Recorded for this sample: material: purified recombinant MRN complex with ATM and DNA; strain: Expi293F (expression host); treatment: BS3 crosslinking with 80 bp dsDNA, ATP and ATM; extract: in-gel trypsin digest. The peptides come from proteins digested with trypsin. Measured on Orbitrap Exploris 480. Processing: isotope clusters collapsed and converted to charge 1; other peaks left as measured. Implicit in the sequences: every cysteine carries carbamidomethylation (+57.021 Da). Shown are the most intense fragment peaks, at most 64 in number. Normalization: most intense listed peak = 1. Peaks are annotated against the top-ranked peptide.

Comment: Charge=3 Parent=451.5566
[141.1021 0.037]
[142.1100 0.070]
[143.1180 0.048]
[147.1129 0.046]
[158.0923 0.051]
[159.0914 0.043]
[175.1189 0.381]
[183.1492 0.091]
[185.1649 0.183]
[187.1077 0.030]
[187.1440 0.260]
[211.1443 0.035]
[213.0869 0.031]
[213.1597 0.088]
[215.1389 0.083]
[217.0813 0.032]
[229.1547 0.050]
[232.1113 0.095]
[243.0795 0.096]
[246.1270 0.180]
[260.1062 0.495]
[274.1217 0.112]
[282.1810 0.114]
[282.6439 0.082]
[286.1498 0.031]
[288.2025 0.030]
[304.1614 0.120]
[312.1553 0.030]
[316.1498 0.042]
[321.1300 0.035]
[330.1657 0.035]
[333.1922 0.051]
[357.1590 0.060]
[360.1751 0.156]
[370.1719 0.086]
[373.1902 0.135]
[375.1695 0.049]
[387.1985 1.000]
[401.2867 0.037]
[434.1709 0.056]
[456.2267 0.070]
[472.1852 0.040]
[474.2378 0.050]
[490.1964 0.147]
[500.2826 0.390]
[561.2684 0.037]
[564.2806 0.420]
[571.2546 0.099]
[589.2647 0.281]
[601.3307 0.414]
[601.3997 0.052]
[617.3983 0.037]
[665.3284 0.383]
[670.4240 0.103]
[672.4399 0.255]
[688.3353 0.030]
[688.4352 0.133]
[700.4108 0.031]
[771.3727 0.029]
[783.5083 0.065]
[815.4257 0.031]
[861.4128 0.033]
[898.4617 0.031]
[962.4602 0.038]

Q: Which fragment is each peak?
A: 175.1189 -> y(1) +R | 304.1614 -> y(2) +E | 564.2806 -> y(4) +IM[Oxidation] | 282.6439 -> y(4)^2 | 665.3284 -> y(5) +T | 260.1062 -> b(2) +VC | 373.1902 -> b(3) +L | 474.2378 -> b(4) +T | 589.2647 -> b(5) +D | 688.3353 -> b(6) +V | 158.0923 -> y(1)-NH3 | 286.1498 -> y(2)-H2O | 387.1985 -> y(3)-CH4SO | 434.1709 -> y(3)-NH3 | 500.2826 -> y(4)-CH4SO | 601.3307 -> y(5)-CH4SO | 815.4257 -> y(7)-CH4SO | 861.4128 -> y(7)-H2O | 962.4602 -> y(8)-H2O | 456.2267 -> b(4)-H2O | 571.2546 -> b(5)-H2O | 771.3727 -> b(7)-H2O | 232.1113 -> a(2) | 561.2684 -> a(5) | 312.1553 -> int. LTD-H2O | 316.1498 -> int. TDV | 330.1657 -> int. LTD | 357.1590 -> int. CLT-H2O | 375.1695 -> int. CLT | 490.1964 -> int. CLTD

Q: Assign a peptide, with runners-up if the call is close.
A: VCLTDVTIM[Oxidation]ER (99%)